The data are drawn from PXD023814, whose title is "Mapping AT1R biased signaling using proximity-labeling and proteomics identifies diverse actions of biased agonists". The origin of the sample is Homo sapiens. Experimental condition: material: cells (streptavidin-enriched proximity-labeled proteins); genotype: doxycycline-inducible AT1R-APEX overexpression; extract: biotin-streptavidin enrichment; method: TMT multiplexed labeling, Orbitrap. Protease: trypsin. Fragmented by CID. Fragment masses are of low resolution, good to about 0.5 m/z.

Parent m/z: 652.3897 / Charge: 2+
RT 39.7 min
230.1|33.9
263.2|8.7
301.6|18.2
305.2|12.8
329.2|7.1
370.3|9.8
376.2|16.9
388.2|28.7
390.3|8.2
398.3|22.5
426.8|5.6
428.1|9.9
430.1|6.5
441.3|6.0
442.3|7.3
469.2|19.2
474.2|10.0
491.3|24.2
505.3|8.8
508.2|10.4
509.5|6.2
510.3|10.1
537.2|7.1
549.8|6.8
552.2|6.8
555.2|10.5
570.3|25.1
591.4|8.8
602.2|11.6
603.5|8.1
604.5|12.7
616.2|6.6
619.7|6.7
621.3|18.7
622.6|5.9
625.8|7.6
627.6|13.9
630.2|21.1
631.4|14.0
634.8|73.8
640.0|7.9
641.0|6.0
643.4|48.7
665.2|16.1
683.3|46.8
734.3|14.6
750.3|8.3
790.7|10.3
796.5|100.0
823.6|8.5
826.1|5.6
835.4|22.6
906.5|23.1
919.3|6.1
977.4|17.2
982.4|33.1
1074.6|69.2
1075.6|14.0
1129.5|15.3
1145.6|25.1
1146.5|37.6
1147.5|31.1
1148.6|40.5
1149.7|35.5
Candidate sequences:
* [+229.1629]-PAATIIWFR [0.99]
Modifications: a TMT 6/10/11-plex tag on the N-terminus; Precursor error: -0.2 ppm; Backbone bonds with an ion: 8 of 8; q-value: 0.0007; From protein: Kin of IRRE-like protein 1 (KIRREL1, Q96J84); Neutral mass: 1302.765 Da
Matched peaks:
230.1|33.9 n/a
263.2|8.7 n/a
301.6|18.2 n/a
305.2|12.8 y2-NH3
329.2|7.1 n/a
370.3|9.8 a2
376.2|16.9 n/a
388.2|28.7 n/a
390.3|8.2 n/a
398.3|22.5 b2
426.8|5.6 n/a
428.1|9.9 n/a
430.1|6.5 n/a
441.3|6.0 a3
442.3|7.3 n/a
469.2|19.2 b3
474.2|10.0 n/a
491.3|24.2 n/a
505.3|8.8 n/a
508.2|10.4 y3
509.5|6.2 n/a
510.3|10.1 n/a
537.2|7.1 n/a
549.8|6.8 n/a
552.2|6.8 b4-H2O
555.2|10.5 n/a
570.3|25.1 b4
591.4|8.8 n/a
602.2|11.6 n/a
603.5|8.1 n/a
604.5|12.7 n/a
616.2|6.6 n/a
619.7|6.7 n/a
621.3|18.7 y4
622.6|5.9 n/a
625.8|7.6 n/a
627.6|13.9 n/a
630.2|21.1 n/a
631.4|14.0 n/a
634.8|73.8 n/a
640.0|7.9 n/a
641.0|6.0 n/a
643.4|48.7 precursor-H2O^2
665.2|16.1 b5-H2O
683.3|46.8 b5
734.3|14.6 y5
750.3|8.3 n/a
790.7|10.3 n/a
796.5|100.0 b6
823.6|8.5 n/a
826.1|5.6 n/a
835.4|22.6 y6
906.5|23.1 y7
919.3|6.1 n/a
977.4|17.2 y8
982.4|33.1 b7
1074.6|69.2 n/a
1075.6|14.0 n/a
1129.5|15.3 b8
1145.6|25.1 n/a
1146.5|37.6 n/a
1147.5|31.1 n/a
1148.6|40.5 n/a
1149.7|35.5 n/a